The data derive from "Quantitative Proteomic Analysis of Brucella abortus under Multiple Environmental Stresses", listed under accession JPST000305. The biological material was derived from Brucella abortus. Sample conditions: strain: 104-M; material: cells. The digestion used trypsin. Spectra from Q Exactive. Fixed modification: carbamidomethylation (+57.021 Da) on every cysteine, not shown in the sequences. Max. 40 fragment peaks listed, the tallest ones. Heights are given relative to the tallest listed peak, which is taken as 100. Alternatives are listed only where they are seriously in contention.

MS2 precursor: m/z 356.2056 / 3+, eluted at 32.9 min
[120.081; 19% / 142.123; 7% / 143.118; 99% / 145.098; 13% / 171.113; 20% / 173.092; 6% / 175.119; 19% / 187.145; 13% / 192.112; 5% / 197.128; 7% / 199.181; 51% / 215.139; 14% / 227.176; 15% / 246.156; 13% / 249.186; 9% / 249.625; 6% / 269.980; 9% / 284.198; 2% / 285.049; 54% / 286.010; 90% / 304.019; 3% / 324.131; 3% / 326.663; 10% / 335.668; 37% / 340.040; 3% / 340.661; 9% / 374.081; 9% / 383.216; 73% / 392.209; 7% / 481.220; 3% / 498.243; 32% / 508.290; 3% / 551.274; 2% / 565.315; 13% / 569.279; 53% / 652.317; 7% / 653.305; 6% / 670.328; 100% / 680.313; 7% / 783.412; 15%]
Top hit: GLLLTADHAR
Match probability: 99%
Lower-ranked matches: none
Molecular formula: C46H79N15O14; Monoisotopic mass: 1065.5931 Da; Explained intensity: 73%; Cleavages seen: 8 of 9; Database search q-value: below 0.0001; Species: Brucella abortus; Precursor neutral mass: 1065.595 Da; Order not fixed by the main ion series: G1-L2
Annotated peaks: 175.119: y1 | 246.156: y2 | 383.216: y3 | 192.112: y3 2+ | 498.243: y4 | 249.625: y4 2+ | 569.279: y5 | 670.328: y6 | 335.668: y6 2+ | 783.412: y7 | 392.209: y7 2+ | 171.113: b2 | 284.198: b3 | 481.220: y4-NH3 | 551.274: y5-H2O | 652.317: y6-H2O | 653.305: y6-NH3 | 326.663: y6-H2O 2+ | 143.118: a2 | 145.098: internal TA-CO | 173.092: internal TA | 187.145: internal LT-CO | 197.128: internal LT-H2O | 199.181: internal LL-CO | 215.139: internal LT | 227.176: internal LL | 324.131: internal ADH